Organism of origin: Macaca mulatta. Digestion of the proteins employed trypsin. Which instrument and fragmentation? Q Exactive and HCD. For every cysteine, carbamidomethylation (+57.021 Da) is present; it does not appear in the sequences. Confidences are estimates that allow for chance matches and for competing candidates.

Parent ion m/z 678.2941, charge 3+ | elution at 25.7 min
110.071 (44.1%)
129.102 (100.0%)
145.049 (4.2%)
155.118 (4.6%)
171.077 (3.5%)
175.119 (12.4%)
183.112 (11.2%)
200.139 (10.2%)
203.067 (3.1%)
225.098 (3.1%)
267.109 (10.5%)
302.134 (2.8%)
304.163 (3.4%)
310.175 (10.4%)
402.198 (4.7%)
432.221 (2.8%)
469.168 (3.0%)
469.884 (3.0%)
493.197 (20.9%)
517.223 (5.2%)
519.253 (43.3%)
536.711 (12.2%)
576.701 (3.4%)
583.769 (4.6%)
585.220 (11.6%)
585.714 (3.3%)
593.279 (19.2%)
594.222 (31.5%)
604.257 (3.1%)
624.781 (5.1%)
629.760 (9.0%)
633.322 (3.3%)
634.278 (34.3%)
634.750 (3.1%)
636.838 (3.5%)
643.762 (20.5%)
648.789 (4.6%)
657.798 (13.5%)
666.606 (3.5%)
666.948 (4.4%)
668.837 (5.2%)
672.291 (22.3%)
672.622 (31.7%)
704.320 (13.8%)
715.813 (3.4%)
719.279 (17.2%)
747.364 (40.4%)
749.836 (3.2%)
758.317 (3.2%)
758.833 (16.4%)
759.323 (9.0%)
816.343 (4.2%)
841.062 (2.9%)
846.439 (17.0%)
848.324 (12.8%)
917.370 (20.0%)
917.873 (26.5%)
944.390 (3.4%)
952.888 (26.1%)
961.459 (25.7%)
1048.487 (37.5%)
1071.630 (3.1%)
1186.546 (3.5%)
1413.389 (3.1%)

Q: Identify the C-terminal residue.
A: The residue is arginine (R).

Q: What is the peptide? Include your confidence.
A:
#1 KASDDSN(+0.98)EHSDVIDSQER 99%

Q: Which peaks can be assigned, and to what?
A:
110.071: immonium H
175.119: y1
183.112: b2-NH3
200.139: b2
203.067: internal-SD
225.098: internal-HS
267.109: internal-EH
302.134: internal-SDV
304.163: y2
402.198: b4
432.221: y3
469.168: internal-SN(+0.98)EH
493.197: b9^2
517.223: b5
519.253: y4
536.711: b10^2
585.220: b11-H2O^2
585.714: b11-NH3^2
593.279: y10^2
594.222: b11^2
604.257: b6
634.278: y5
634.750: b12-H2O^2
643.762: b12^2
648.789: y11-H2O^2
657.798: y11^2
672.291: precursor-H2O^3
672.622: precursor-NH3^3
719.279: b7
747.364: y6
758.833: y13^2
816.343: y14^2
846.439: y7
848.324: b8
917.370: y16^2
917.873: y16^2 M+1
944.390: y17-NH3^2
952.888: y17^2
961.459: y8
1048.487: y9

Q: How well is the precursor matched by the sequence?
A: Expected m/z 678.2945; deviation -0.6 ppm.

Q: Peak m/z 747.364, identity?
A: m/z 747.364 is due to y6, that is, the last 6 residues (IDSQER), charge 1+.

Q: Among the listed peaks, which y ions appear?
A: y1, y2, y3, y4, y5, y6, y7, y8, y9, y10, y11, y13, y14, y16 and y17.